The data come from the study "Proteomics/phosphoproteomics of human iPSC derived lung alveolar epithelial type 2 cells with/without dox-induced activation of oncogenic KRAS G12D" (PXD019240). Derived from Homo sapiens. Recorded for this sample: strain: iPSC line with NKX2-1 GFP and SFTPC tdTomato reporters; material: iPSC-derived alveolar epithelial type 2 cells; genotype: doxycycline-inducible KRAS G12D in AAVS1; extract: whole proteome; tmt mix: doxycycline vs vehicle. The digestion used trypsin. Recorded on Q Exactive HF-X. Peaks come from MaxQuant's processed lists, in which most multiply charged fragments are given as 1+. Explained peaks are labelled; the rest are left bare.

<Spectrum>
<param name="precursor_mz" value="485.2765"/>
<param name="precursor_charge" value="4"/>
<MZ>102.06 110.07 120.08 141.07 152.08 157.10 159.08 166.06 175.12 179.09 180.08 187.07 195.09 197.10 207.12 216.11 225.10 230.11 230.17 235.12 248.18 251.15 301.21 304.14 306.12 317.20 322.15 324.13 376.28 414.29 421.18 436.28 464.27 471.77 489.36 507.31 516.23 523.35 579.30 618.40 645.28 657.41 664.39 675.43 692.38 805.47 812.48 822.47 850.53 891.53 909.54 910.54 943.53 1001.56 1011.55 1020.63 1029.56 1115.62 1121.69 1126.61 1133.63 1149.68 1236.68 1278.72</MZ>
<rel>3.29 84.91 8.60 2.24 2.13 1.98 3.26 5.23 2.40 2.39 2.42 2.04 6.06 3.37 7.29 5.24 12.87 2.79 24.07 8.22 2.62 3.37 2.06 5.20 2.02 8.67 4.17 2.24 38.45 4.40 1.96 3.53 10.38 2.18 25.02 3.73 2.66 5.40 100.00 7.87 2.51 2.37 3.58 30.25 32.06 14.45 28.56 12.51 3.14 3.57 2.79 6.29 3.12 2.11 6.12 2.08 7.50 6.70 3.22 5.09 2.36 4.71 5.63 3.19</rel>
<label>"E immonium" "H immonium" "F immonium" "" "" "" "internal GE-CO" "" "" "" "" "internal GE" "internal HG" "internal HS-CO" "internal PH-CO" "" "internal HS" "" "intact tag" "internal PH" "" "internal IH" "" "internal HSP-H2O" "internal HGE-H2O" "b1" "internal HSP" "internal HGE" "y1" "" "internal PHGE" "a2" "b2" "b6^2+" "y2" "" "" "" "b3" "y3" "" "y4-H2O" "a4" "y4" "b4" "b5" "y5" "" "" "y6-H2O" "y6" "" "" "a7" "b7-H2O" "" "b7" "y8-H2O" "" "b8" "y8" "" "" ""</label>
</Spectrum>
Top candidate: [TMT6plex]-SFDLIHSPHGELK[TMT6plex]
Certainty: confident, 99%
Molecular formula: C83[13C]8H142N20[15N]2O24
Calculated mass: 1937.0776 Da
Mass error: -0.4 ppm
Share of listed intensity explained: 85%
Bonds covered: 12 of 12
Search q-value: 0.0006
Source protein: WD repeat-containing protein 3 (WDR3, Q9UNX4)
Position in protein: 367-379
Species: Homo sapiens
Measured neutral mass: 1937.077 Da
Order not fixed by the main ion series: none